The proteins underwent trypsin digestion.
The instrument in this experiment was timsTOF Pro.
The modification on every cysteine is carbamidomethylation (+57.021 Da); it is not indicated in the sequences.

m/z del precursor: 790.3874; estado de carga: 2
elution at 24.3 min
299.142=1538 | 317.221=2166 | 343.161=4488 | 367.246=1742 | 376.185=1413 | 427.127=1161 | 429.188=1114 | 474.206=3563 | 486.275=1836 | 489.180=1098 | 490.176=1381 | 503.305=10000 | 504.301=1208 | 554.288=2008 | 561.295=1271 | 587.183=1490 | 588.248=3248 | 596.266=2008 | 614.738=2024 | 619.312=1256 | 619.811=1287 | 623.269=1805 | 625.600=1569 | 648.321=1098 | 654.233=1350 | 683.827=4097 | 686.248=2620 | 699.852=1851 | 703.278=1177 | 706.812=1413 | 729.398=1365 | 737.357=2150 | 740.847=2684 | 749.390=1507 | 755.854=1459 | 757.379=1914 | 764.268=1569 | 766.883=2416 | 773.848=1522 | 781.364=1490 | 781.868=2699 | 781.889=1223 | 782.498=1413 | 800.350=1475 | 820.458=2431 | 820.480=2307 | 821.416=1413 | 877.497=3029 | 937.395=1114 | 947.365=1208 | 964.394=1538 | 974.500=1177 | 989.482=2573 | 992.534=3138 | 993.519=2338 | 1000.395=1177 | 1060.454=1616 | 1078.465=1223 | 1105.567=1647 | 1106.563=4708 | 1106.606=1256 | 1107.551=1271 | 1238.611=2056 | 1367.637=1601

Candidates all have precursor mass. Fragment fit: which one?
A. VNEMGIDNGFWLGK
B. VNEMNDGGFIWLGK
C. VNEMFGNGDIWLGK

B, peptide VNEMNDGGFIWLGK.

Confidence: confident, 99%
Ions assigned: {"317.221": "y3", "343.161": "b3", "474.206": "b4", "486.275": "y4-17", "489.180": "int NEMN", "503.305": "y4", "588.248": "b5", "619.312": "y11(2+)", "619.811": "y11(2+) iso1", "683.827": "y12(2+)", "686.248": "b6-17", "703.278": "b6", "740.847": "y13(2+)", "781.364": "parent-18(2+)", "781.868": "parent-17(2+)", "820.480": "y7", "877.497": "y8", "947.365": "b9-17", "964.394": "b9", "974.500": "y9-18", "992.534": "y9", "1060.454": "b10-17", "1106.563": "y10"}